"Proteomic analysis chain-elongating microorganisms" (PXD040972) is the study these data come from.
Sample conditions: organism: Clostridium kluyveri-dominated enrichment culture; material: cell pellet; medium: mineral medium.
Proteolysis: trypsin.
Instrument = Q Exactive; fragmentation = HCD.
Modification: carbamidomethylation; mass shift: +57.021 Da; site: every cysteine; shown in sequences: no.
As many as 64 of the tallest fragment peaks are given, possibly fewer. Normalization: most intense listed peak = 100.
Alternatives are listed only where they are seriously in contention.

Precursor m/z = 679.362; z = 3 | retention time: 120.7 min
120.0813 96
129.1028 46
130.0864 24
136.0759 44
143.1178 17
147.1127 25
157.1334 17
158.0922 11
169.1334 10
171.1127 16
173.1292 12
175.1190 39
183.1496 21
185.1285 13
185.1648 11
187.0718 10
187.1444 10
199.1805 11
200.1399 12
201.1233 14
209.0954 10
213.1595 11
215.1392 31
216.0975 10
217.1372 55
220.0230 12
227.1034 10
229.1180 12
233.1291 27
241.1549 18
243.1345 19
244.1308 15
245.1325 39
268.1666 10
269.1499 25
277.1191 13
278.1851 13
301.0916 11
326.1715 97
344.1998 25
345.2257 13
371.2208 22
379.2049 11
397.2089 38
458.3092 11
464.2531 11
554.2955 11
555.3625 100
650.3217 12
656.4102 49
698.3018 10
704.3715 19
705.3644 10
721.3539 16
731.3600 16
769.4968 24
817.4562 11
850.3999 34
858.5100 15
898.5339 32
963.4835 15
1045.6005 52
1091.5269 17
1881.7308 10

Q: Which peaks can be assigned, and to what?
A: 120.08 = imm F; 136.08 = imm Y; 143.12 = int IG-28; 158.09 = y1-17; 171.11 = int IG; 175.12 = y1; 185.16 = int LV-28; 187.14 = int IT-28; 213.16 = int LV; 215.14 = int IT; 217.14 = a2; 243.13 = int EI; 245.13 = b2; 268.17 = int PIG; 277.12 = int FE; 278.19 = y5^2; 344.20 = b3; 345.23 = y3; 458.31 = y4; 555.36 = y5; 650.32 = int PYFEI; 656.41 = y6; 731.36 = b6; 769.50 = y7; 898.53 = y8; 1045.60 = y9

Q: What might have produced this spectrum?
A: MLVLCNPYFEITPIGIR
ID confidence: confident